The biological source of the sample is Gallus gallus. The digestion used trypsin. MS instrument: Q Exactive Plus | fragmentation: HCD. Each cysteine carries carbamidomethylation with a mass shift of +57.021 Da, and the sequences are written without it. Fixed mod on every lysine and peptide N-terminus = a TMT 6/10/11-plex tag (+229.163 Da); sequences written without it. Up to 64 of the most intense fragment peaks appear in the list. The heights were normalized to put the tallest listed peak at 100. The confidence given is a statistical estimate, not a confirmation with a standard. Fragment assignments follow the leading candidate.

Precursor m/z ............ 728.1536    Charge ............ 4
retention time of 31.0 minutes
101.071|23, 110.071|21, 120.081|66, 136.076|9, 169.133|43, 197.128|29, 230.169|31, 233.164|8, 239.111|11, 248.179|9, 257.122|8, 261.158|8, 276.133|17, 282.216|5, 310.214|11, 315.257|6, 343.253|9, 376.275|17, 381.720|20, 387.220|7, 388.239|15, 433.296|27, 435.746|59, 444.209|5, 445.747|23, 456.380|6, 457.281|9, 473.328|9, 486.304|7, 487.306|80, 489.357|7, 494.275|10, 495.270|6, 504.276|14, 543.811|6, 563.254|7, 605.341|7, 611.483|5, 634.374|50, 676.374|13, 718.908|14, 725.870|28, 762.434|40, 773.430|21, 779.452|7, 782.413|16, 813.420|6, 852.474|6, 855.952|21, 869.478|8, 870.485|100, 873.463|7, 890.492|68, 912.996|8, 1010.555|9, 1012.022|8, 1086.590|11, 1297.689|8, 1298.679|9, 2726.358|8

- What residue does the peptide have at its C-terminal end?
  Lysine, i.e. K.

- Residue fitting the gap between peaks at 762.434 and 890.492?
  A residue mass of 128.059, that of glutamine (Q), matches the observed gap of 128.058.

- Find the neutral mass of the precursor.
  By the relation M = (m/z − 1.00728) × 4, M is 2908.585 Da.

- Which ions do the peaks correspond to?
  y1: 376.275
y2: 433.296
y4: 605.341
y5: 676.374
y6: 773.430
y6 2+: 387.220
y7: 870.485
y7 2+: 435.746
y8 2+: 504.276
y13 2+: 725.870
y14 2+: 782.413
y15 2+: 855.952
y18 2+: 1010.555
b2: 388.239
b3: 487.306
b4: 634.374
b5: 762.434
b6: 890.492
y7-H2O: 852.474
y8-H2O 2+: 495.270
b6-NH3: 873.463
internal PV-CO: 169.133
internal PV: 197.128
internal IF-CO: 233.164
internal TH: 239.111
internal QQ: 257.122
internal IF: 261.158
internal FQ: 276.133
internal PVI: 310.214
internal PVIF: 457.281
imm. Q: 101.071
imm. H: 110.071
imm. F: 120.081
intact tag: 230.169

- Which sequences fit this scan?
  SAVFQQPVIFLGADVTHPPAGDGK
Match confidence: 99%

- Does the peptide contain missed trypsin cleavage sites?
  No site was missed.